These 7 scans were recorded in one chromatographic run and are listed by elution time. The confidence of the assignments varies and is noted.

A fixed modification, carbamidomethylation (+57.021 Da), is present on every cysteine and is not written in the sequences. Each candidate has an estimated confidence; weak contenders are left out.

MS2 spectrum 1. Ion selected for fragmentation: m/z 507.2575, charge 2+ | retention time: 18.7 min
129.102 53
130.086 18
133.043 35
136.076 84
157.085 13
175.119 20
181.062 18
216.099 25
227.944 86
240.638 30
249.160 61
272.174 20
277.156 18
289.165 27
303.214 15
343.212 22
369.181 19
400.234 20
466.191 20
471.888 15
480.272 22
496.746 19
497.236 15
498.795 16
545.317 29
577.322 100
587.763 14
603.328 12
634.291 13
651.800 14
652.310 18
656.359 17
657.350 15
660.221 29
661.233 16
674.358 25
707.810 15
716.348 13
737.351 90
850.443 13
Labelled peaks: 577.322 = y5, 737.351 = y6, 136.076 = Y immonium, 249.160 = a2, 133.043 = C(cam) immonium, 240.638 = y4^2+, 289.165 = y5^2+, 480.272 = y4, 343.212 = y3, 466.191 = int(CPHA), 272.174 = y2, 175.119 = y1, 369.181 = y6^2+, 277.156 = b2, 850.443 = y7
Candidate peptides:
- YICPHAPR | high
Precursor neutral mass: 1012.500 Da

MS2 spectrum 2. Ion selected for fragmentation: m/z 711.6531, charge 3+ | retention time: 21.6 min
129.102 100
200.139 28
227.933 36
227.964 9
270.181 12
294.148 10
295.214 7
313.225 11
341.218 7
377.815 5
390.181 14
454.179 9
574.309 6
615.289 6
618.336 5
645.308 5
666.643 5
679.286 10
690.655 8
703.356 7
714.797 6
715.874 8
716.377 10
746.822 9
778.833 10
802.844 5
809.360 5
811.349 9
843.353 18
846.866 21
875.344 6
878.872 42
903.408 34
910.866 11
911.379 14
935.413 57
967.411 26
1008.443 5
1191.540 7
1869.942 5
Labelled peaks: 129.102 = y1-18, 935.413 = y16-64^2+, 878.872 = y15-64^2+, 200.139 = b2, 967.411 = y16^2+, 843.353 = y14-64^2+, 390.181 = y3-64, 313.225 = b3, 910.866 = y15^2+, 679.286 = y6-64, 294.148 = y2, 454.179 = y3, 295.214 = b3-18, 875.344 = y14^2+
Candidate peptides:
- AKLAEQAERYDDM(+15.99)AACM(+15.99)K | high
Precursor neutral mass: 2131.937 Da

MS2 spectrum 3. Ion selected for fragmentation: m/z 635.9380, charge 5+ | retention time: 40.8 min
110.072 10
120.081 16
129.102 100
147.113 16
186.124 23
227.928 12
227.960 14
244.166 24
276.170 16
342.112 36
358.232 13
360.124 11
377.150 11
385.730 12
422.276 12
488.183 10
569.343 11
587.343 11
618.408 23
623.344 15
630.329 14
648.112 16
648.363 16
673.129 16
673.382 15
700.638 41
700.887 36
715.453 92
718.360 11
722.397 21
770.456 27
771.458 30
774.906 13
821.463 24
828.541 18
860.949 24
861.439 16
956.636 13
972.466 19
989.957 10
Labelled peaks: 129.102 = y1-18, 715.453 = y6, 342.112 = b3-18, 618.408 = y5, 828.541 = y7, 120.081 = F immonium, 147.113 = y1, 358.232 = y6^2+, 956.636 = y8, 422.276 = y3, 377.150 = int(TM(+15.99)Q), 360.124 = b3, 488.183 = b4, 989.957 = b17^2+, 110.072 = H immonium
Candidate peptides:
- (-17.03)-QTM(+15.99)QVDEHARPQTSLEQLQKLPPVFKK | high
Precursor neutral mass: 3174.654 Da

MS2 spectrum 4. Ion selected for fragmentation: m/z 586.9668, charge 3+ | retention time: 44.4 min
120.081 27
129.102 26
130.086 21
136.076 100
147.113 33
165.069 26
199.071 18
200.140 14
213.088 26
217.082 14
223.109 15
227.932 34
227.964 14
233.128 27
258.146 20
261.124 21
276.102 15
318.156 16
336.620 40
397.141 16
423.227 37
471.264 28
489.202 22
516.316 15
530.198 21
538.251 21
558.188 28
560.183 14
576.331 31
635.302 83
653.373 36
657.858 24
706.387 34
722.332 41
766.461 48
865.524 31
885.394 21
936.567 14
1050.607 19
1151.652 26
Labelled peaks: 136.076 = Y immonium, 766.461 = y6, 653.373 = y5, 706.387 = y12^2+, 576.331 = y10^2+, 865.524 = y7, 471.264 = y12^3+, 1151.652 = y10, 657.858 = y11^2+, 1050.607 = y9, 199.071 = b2-18, 516.316 = y4, 217.082 = b2, 936.567 = y8
Candidate peptides:
- ESMPYTNAVIHEVLR | very high
Precursor neutral mass: 1757.879 Da

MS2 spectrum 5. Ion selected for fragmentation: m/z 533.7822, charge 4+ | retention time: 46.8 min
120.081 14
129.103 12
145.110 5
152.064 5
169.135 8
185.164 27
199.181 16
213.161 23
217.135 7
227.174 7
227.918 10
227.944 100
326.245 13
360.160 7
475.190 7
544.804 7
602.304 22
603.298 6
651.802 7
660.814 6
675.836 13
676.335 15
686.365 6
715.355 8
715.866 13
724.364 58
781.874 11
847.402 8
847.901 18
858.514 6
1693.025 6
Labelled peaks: 724.364 = y12^2+, 185.164 = a2, 213.161 = b2, 602.304 = y10^2+, 199.181 = int(IL-28), 676.335 = y11^2+ M+1, 120.081 = F immonium, 326.245 = b3, 675.836 = y11^2+, 129.103 = y1-18, 781.874 = y13^2+, 715.355 = y12-18^2+, 847.402 = y14^2+, 360.160 = int(LMD), 227.174 = int(IL), 858.514 = y7
Candidate peptides:
- LVILMDPFDDDLKQRGEK | high
Precursor neutral mass: 2131.100 Da

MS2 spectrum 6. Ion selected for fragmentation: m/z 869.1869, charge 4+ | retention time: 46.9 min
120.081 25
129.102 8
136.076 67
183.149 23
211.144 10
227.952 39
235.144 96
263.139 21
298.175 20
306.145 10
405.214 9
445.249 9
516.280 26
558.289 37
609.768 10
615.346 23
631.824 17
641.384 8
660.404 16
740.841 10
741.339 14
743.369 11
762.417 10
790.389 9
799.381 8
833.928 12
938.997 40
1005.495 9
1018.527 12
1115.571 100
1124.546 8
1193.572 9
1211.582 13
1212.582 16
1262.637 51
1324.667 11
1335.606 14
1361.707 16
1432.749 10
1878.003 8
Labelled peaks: 1115.571 = y10, 235.144 = a2, 136.076 = Y immonium, 1262.637 = y11, 938.997 = y17^2+, 558.289 = y10^2+, 516.280 = int(PISFA), 120.081 = F immonium, 183.149 = int(PI-28), 263.139 = b2, 298.175 = int(TVP), 631.824 = y11^2+, 660.404 = y6, 1361.707 = y12, 741.339 = b15-18^2+ M+1, 833.928 = y15^2+, 1018.527 = y9, 740.841 = b15-18^2+, 1432.749 = y13, 306.145 = int(SFA), 211.144 = int(PI), 405.214 = int(SFAV), 1193.572 = b12, 1005.495 = b10, 445.249 = int(PISF), 129.102 = y1-18, 799.381 = b16^2+
Candidate peptides:
- YVGGTNDKGIGMGM(+15.99)TVPISFAVFPNEDGSLQKK | moderate
- YVGGTNDKGIGM(+15.99)GMTVPISFAVFPNEDGSLQKK | very low
Localization is not certain.
Precursor neutral mass: 3472.718 Da

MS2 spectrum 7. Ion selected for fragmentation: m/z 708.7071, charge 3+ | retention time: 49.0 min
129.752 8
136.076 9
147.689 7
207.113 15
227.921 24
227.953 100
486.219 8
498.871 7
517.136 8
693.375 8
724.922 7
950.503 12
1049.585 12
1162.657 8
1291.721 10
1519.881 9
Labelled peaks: 207.113 = a2, 1049.585 = y9, 950.503 = y8, 1291.721 = y11, 136.076 = Y immonium, 1162.657 = y10, 693.375 = y6
Candidate peptides:
- AYIEENLELVEKGFSNLR | high
Precursor neutral mass: 2123.099 Da

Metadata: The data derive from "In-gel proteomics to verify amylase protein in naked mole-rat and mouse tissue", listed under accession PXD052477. The study's record names Mus musculus and Heterocephalus glaber. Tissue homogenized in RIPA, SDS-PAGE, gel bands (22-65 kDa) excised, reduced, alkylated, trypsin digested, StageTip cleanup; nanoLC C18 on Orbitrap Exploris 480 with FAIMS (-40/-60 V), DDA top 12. Sample conditions: extract: in-gel tryptic digest. Proteolysis: trypsin. Mass spectrometer: Orbitrap Exploris 480. Fragmentation method: HCD.